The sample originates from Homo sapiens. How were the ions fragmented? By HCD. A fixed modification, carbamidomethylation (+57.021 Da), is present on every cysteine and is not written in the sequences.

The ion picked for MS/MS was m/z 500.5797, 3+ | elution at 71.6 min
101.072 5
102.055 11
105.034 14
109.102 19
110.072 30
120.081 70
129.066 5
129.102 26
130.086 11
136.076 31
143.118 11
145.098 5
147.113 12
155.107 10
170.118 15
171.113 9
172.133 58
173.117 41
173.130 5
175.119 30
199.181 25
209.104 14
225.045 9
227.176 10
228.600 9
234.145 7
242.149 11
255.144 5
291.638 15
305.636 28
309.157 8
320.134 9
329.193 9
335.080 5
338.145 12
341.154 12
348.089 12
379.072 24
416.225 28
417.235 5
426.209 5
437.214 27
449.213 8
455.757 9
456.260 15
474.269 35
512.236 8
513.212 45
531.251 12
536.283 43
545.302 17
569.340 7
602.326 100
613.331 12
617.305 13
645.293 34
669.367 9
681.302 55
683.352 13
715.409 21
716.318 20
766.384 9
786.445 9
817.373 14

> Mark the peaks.
y1 +R 175.119 | y3 +GP 329.193 | y4 +S 416.225 | y5 +D 531.251 | y6 +N 645.293 | y8 +TA 817.373 | b2 +HA 209.104 | b3 +E 338.145 | b4 +V 437.214 | b5 +V 536.283 | b6 +F 683.352 | y2-NH3 255.144 | b3-H2O 320.134 | b7-H2O 766.384 | immonium E 102.055 | immonium H 110.072 | immonium F 120.081

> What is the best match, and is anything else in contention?
HAEVVFTANDSGPR 99%

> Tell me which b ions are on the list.
b2, b3, b4, b5 and b6.